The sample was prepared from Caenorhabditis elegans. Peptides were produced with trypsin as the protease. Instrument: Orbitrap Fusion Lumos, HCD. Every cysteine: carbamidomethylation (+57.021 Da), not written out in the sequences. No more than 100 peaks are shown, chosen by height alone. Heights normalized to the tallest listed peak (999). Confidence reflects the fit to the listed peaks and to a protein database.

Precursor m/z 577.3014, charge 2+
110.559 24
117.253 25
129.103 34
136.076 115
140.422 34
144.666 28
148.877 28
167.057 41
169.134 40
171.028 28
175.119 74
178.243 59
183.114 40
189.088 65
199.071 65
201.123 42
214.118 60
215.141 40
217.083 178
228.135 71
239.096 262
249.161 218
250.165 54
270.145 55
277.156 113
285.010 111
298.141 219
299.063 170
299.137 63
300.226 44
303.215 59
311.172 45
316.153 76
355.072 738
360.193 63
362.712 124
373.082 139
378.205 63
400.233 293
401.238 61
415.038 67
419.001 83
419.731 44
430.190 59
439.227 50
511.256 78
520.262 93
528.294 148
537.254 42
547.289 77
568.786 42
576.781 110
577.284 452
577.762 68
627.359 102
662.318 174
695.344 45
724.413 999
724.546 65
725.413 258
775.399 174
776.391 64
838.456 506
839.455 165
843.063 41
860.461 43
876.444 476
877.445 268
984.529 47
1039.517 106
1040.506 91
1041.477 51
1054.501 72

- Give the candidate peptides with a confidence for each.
  - DTVNPVQPQR (0.99)

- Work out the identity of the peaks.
  175.12 y1
189.09 a2
199.07 b2-H2O
217.08 b2
298.14 b3-H2O
311.17 int VNP
316.15 b3
362.71 y6^2
400.23 y3
401.24 y3 M+1
419.73 y7^2
430.19 b4
511.26 y4-NH3
528.29 y4
568.79 p-NH3^2
627.36 y5
724.41 y6
725.41 y6 M+1
838.46 y7
839.46 y7 M+1

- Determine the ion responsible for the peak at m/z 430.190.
  The peak at m/z 430.190 is assigned to b4, which represents the first 4 residues (DTVN), charge 1+.

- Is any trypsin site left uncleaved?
  None.

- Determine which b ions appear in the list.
  b2, b3 and b4.